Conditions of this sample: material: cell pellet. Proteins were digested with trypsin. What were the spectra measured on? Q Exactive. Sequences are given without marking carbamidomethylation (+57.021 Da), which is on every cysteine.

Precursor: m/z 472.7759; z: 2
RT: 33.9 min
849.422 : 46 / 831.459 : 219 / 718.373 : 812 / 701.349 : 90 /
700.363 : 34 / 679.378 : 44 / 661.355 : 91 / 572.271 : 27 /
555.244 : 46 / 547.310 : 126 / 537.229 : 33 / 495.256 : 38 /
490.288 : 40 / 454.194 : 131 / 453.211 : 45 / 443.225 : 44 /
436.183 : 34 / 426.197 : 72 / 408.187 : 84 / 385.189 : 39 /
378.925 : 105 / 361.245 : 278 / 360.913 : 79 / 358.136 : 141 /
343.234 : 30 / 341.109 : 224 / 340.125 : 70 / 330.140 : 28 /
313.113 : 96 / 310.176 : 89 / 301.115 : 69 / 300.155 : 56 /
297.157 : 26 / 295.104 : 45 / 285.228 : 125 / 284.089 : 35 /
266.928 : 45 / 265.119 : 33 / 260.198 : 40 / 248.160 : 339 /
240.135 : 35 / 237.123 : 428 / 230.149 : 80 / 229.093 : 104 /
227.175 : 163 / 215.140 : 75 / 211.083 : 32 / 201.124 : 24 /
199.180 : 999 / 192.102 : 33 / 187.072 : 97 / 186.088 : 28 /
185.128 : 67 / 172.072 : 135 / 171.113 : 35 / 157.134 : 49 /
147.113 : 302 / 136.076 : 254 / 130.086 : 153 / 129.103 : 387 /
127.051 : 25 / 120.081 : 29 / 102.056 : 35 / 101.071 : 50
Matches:
* LLGNGELTK: 0.99
Modified residues: none
Theoretical neutral mass: 943.5338 Da
Precursor mass error: +3.6 ppm
Intensity explained: 64%
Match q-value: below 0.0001
Precursor neutral mass: 943.537 Da
Stretches of unproven order: none
Peak annotations:
m/z 102.056: Imm-E
m/z 129.103: y1-18
m/z 130.086: y1-17
m/z 147.113: y1
m/z 171.113: int. LG
m/z 172.072: int. GN
m/z 187.072: int. GE
m/z 199.180: a2
m/z 215.140: int. LT
m/z 227.175: b2
m/z 229.093: int. GNG
m/z 230.149: y2-18
m/z 248.160: y2
m/z 300.155: int. GEL
m/z 301.115: int. NGE
m/z 343.234: y3-18
m/z 358.136: int. GNGE
m/z 361.245: y3
m/z 490.288: y4
m/z 547.310: y5
m/z 661.355: y6
m/z 679.378: b7-18
m/z 700.363: y7-18
m/z 701.349: y7-17
m/z 718.373: y7
m/z 831.459: y8